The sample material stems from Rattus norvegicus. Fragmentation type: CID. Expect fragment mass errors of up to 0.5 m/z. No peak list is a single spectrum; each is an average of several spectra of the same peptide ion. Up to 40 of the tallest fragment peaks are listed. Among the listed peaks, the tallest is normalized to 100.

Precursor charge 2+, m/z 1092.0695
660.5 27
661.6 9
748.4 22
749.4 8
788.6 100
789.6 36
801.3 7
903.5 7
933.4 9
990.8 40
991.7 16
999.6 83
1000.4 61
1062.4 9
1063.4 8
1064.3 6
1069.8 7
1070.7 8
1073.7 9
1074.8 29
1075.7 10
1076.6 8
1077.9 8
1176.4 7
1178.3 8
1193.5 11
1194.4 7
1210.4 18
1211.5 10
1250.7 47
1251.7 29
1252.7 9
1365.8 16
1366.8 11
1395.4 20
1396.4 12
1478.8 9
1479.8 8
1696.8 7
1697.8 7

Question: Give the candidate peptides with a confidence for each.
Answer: ANPGFSMLDFLSDKPFIKR, probability 99%

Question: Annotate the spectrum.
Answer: 788.6 -> y6, 999.6 -> y17^2+, 1250.7 -> y10, 990.8 -> y8, 789.6 -> y6 isotope, 1251.7 -> y10 isotope, 660.5 -> y5, 1395.4 -> b13, 1365.8 -> y11, 991.7 -> y8 isotope, 1396.4 -> b13 isotope, 1366.8 -> y11 isotope, 1193.5 -> b11, 661.6 -> y5 isotope, 933.4 -> b9, 1062.4 -> b10-18, 1478.8 -> y12, 1479.8 -> y12 isotope, 1176.4 -> b11-17, 903.5 -> y7, 801.3 -> b8-17, 1697.8 -> y14 isotope, 1194.4 -> b11 isotope, 1696.8 -> y14

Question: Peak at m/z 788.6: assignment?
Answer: Peak m/z 788.6 -> y6: the last 6 residues (KPFIKR), charge 1+.

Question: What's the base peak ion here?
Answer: At m/z 788.6: y6, corresponding to the last 6 residues (KPFIKR), charge 1+.

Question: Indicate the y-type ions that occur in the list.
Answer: y5, y6, y7, y8, y10, y11, y12, y14 and y17.